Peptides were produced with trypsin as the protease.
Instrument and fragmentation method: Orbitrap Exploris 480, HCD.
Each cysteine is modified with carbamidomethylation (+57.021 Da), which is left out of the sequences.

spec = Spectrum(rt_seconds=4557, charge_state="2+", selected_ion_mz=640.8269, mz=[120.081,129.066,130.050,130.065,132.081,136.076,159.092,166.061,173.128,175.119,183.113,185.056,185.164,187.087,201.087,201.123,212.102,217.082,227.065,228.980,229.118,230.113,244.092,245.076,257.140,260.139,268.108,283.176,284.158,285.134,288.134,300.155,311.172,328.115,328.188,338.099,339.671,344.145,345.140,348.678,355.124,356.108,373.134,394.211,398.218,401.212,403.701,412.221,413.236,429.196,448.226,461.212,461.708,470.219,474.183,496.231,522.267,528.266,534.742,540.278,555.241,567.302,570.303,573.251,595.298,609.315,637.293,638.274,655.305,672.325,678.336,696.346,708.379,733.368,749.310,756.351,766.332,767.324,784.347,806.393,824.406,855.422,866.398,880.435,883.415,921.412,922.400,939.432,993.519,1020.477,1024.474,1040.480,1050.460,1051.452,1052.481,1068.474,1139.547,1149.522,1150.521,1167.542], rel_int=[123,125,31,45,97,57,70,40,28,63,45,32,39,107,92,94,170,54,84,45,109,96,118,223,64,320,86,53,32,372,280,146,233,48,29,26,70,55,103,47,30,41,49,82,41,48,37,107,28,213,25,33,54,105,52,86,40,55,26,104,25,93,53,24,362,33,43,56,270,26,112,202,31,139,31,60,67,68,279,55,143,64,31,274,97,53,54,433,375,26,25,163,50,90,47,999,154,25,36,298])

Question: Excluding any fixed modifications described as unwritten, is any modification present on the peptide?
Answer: Nope.

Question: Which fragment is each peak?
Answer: y7 (993.519), a2 (260.139), b2 (288.134), y6 (880.435), y5 (733.368), imm(F) (120.081), imm(W) (159.092), y1 (175.119), imm(Y) (136.076), y4 (570.303)

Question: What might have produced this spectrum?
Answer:
1. TWLFYTFFR - 99%

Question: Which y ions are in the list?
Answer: y1, y4, y5, y6 and y7.